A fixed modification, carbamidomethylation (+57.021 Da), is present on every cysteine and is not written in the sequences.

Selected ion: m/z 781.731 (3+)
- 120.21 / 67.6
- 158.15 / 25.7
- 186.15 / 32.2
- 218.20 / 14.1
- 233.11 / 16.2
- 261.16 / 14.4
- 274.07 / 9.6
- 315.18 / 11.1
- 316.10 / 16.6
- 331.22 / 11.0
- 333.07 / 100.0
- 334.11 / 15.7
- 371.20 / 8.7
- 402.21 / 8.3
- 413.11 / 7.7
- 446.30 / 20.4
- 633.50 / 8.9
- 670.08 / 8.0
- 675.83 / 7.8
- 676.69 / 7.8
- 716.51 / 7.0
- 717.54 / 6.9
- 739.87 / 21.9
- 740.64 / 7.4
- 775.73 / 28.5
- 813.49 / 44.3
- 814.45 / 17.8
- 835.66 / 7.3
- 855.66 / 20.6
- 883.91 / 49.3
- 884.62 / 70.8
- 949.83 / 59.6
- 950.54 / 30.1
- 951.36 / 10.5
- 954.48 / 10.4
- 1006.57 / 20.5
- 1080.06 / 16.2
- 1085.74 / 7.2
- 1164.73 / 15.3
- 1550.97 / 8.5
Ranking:
* NAFLMGCAGAWTLHPSQVALAK - 99%
Mods: only the fixed ones
Monoisotopic mass: 2342.1664 Da
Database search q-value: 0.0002
Order taken from the database: N1-A2, C7-A8, G9-A10, T12-L13, S16-V18, A21-K22
Fragment assignments: imm(F) = 120.21; a2 = 158.15; b2 = 186.15; y2 = 218.20; b3-H2O or y6++ = 315.18; b3-NH3 = 316.10; y3 = 331.22; b3 = 333.07; y4 = 402.21; b4 = 446.30; y18+++ = 633.50; y12++ = 675.83; y7 = 716.51; y14++ = 739.87; y8 = 813.49; y16++ = 855.66; y17++ = 883.91; y18++ = 949.83; y9 = 950.54; y9 13C = 951.36; y11 = 1164.73

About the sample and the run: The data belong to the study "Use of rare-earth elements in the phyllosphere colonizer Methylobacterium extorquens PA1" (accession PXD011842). The biological source of the sample is Methylorubrum extorquens PA1. Experimental condition: strain: PA1; material: bacterial cells. The peptides result from digestion with trypsin. The spectra come from Orbitrap Fusion, and fragmentation was by HCD. Low-resolution MS/MS; allow 0.5 m/z on fragment masses.